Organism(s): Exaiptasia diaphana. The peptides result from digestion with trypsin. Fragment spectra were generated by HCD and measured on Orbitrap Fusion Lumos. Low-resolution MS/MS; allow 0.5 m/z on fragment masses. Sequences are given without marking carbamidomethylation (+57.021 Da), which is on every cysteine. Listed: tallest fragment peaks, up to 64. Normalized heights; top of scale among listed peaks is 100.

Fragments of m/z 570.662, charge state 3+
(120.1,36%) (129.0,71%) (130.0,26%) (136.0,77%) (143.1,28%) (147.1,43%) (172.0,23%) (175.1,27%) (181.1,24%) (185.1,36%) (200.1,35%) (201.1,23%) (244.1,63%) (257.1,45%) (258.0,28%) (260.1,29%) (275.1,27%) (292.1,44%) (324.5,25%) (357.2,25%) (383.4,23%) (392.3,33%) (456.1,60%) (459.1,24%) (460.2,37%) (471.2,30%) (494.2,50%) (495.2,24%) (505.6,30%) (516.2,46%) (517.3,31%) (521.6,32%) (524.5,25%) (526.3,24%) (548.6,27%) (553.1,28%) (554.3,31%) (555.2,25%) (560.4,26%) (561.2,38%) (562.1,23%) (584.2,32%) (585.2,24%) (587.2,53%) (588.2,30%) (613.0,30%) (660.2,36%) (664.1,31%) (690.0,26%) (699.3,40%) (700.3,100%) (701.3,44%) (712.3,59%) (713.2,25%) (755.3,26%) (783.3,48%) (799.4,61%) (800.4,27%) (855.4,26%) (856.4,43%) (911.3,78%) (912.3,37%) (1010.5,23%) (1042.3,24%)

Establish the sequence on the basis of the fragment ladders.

Since the precursor at m/z 570.662 has charge 3+, its neutral mass is 1708.964 Da.

In the y series, reading runs from the C-terminus and begins at water plus a proton (19.018):
y1 147.1: +128.1 = K/Q
y2 275.1: +128.0 = K/Q
y4 516.2: +241.1 = possibly K/Q + L/I
y5 587.2: +71.0 = A
y6 700.3: +113.1 = L/I
y7 799.4: +99.1 = V
What remains between the final y ion and the whole peptide (MH+)? 910.6 = an unassigned stretch

b series, N-terminal end first, starting from the mass of a proton (1.007):
b ion 471.2: +470.2 = an unassigned stretch
b ion 584.2: +113.0 = L/I
b ion 712.3: +128.1 = K/Q
b ion 783.3: +71.0 = A
b ion 911.3: +128.0 = K/Q
b ion 1010.5: +99.2 = V

Combined: [470.2 Da]L(K/Q)A(K/Q)VLA[241.1 Da](K/Q)(K/Q). These steps give only the mass of each gap. L is written for L/I.

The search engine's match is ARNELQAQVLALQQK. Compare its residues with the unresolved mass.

470.2 Da is ARNE, whose residues add up to 470.224.
241.1 Da is LQ, whose residues add up to 241.143.
Calculated mass 1708.958 Da; observed 1708.964 Da.

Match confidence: 0.99
Labelled peaks:
- 147.1: y1
- 200.1: a2
- 257.1: y2-H2O
- 275.1: y2
- 392.3: b7^2+
- 456.1: b8^2+
- 471.2: b4
- 505.6: b9^2+
- 516.2: y4
- 553.1: b10-H2O^2+
- 584.2: b5
- 587.2: y5
- 700.3: y6
- 701.3: y6 isotope
- 712.3: b6
- 713.2: b6 isotope
- 783.3: b7
- 799.4: y7
- 800.4: y7 isotope
- 911.3: b8
- 912.3: b8 isotope
- 1010.5: b9